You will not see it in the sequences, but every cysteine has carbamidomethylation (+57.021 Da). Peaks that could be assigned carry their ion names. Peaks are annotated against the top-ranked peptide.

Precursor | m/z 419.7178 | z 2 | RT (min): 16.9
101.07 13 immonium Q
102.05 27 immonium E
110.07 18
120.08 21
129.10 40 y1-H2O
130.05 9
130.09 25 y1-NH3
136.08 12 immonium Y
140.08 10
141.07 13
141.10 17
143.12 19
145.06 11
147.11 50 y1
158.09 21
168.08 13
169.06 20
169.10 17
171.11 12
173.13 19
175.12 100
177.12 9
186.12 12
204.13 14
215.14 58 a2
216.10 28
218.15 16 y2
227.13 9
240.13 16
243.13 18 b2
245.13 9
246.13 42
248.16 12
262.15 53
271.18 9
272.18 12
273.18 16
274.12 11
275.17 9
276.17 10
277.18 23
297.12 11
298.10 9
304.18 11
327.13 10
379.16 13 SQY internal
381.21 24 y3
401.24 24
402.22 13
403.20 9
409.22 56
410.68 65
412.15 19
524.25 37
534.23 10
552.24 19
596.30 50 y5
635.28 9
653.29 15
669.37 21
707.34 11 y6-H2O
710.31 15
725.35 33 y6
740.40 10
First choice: LESQYAK
Probability correct: 99%
Modified residues: none; Monoisotopic mass: 837.4232 Da; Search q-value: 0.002; Observed mass: 837.421 Da; Residues the ladder does not order: S3-Q4

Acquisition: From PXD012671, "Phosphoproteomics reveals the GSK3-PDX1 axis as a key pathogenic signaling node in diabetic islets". Organisms in this study: Homo sapiens and Mus musculus. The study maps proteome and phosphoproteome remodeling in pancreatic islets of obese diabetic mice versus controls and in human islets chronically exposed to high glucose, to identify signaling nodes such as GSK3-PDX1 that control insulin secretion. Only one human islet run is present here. Sample conditions: material: pancreatic islets. Proteins were cut into peptides with trypsin. The instrument in this experiment was Q Exactive; ions were fragmented by HCD.